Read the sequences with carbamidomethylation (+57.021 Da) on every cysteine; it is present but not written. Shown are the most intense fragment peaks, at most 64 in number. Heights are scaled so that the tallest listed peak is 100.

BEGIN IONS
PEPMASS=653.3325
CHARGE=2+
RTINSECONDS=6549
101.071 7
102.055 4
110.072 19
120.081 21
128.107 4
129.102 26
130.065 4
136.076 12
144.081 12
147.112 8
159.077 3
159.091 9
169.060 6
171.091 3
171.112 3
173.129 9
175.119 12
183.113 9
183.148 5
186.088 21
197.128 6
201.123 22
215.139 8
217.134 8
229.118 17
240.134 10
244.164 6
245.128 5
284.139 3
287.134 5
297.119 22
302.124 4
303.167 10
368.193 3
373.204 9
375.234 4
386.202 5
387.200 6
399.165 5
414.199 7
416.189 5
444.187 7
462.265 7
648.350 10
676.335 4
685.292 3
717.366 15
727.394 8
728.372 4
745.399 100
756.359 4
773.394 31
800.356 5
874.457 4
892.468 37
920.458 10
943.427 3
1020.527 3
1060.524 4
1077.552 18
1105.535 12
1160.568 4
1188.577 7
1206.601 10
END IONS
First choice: VT[+27.9949]GQFPWSSLR
ID confidence: 0.70
Next best: [+27.9949]-VTGQFPWSSLR 0.20
Protein match: Sorting and assembly machinery component 50 homolog (Samm50, Q8BGH2)
Location: 195-205
Fragment annotation under the best match: {"imm(Q)": 101.071, "imm(F)": 120.081, "imm(W)": 159.091, "y1": 175.119, "internal GQ": 186.088, "a2": 201.123, "internal FP-CO": 217.134, "b2": 229.118, "internal FP": 245.128, "internal PW": 284.139, "y6++": 373.204, "y3": 375.234, "a4": 386.202, "b4": 414.199, "y4": 462.265, "y5": 648.350, "y6-H2O": 727.394, "y6-NH3": 728.372, "y6": 745.399, "y7-H2O": 874.457, "y7": 892.468, "y8": 1020.527, "y9-NH3": 1060.524, "y9": 1077.552, "y10-H2O": 1188.577, "y10": 1206.601}

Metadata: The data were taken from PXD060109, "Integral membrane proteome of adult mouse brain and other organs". Sample from Mus musculus. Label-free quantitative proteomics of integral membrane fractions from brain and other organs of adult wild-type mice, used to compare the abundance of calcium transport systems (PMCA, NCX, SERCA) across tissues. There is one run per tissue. Cleavage enzyme: trypsin.